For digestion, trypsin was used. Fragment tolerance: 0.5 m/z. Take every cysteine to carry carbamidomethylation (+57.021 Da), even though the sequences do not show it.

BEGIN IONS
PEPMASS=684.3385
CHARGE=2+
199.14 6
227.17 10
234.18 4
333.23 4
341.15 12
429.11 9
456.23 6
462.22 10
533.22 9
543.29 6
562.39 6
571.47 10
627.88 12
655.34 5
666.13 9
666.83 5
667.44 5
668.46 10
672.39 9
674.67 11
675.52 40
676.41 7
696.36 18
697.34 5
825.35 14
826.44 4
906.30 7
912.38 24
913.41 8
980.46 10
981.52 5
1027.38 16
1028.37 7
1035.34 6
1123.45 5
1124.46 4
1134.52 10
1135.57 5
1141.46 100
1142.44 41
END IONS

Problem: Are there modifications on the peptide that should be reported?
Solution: No reportable modification.

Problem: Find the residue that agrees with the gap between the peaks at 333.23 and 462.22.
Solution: The interval measures 128.99 and matches glutamate (E), residue mass 129.04.

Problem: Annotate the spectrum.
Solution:
a2: 199.14
b2: 227.17
y2: 234.18
y3: 333.23
b3: 341.15
b4: 456.23
y4: 462.22
y5: 533.22
b5: 543.29
y10-H2O++: 562.39
y10++: 571.47
y11++: 627.88
b6-NH3: 655.34
b6: 672.39
p-H2O++: 675.52
y6: 696.36
y6 isotope: 697.34
y7: 825.35
y7 isotope: 826.44
b8: 906.30
y8: 912.38
y8 isotope: 913.41
y9: 1027.38
y9 isotope: 1028.37
b9: 1035.34
y10-H2O: 1123.45
b10: 1134.52
b10 isotope: 1135.57
y10: 1141.46
y10 isotope: 1142.44

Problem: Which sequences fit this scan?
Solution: IINDSEYAEVSK
Confidence in the match: very strong
Alternatives: none in contention